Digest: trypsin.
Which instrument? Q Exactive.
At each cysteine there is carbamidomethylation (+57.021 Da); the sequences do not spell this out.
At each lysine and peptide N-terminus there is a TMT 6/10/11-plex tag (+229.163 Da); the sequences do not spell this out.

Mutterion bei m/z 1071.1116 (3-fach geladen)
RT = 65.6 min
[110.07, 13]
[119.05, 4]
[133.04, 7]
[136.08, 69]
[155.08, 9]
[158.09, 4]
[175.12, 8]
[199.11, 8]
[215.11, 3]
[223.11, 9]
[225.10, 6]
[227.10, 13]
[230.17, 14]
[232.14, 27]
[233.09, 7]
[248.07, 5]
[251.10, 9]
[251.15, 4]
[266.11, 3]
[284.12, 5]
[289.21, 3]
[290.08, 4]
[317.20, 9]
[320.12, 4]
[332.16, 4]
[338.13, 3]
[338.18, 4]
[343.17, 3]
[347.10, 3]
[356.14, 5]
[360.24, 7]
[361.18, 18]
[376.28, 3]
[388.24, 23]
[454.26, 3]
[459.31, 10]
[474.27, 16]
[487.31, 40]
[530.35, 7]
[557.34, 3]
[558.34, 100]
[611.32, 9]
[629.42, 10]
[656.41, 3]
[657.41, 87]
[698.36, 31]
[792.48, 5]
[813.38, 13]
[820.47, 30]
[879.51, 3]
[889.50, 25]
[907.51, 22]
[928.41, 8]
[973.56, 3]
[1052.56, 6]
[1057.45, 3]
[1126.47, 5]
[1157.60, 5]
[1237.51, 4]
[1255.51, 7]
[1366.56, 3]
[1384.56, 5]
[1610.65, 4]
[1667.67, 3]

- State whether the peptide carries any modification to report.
  Yes, the peptide bears phosphorylation on S17.

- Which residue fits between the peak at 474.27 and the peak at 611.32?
  The gap is 137.05, which matches histidine (H), residue mass 137.06.

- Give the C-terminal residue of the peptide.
  R = arginine.

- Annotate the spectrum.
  {"H immonium": 110.07, "C(cam) immonium": 133.04, "Y immonium": 136.08, "internal-GP": 155.08, "y1-NH3": 158.09, "y1": 175.12, "internal-PE-CO": 199.11, "y2-NH3": 215.11, "internal-YS-CO": 223.11, "internal-SH": 225.10, "internal-PE": 227.10, "intact tag": 230.17, "y2": 232.14, "internal-YS-H2O": 233.09, "internal-SC": 248.07, "internal-YS": 251.10, "internal-HL": 251.15, "internal-EGP-H2O": 266.11, "internal-EGP": 284.12, "a1": 289.21, "internal-CE": 290.08, "b1": 317.20, "internal-SYS-H2O": 320.12, "internal-SYS": 338.13, "internal-SHL": 338.18, "y3-H2O": 343.17, "internal-CEG": 347.10, "internal-PEE": 356.14, "a2": 360.24, "y3": 361.18, "b2": 388.24, "a3": 459.31, "y4": 474.27, "b3": 487.31, "a4": 530.35, "b4": 558.34, "y5": 611.32, "a5": 629.42, "b5": 657.41, "y6": 698.36, "a6": 792.48, "y7": 813.38, "b6": 820.47, "a7": 879.51, "b7-H2O": 889.50, "b7": 907.51, "y8": 928.41, "b8-H2O": 1052.56, "y9": 1057.45, "y10-H3PO4": 1126.47, "b9": 1157.60, "y11-H3PO4": 1255.51, "y12-H3PO4": 1384.56, "y14-H3PO4": 1610.65, "y15-H3PO4": 1667.67}

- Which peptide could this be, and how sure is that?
  SAVAVYSYSCEGPEEES[Phospho]EDDSHLEGR - confident

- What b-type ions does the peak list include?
  b1, b2, b3, b4, b5, b6, b7 and b9.

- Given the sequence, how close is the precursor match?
  The theoretical value, m/z 1071.1131, yields a relative error of -1.4 ppm.

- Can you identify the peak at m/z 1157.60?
  The identity of the m/z 1157.60 peak is b9: the first 9 residues (SAVAVYSYS), charge 1+.

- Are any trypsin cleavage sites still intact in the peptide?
  Missed cleavages: none.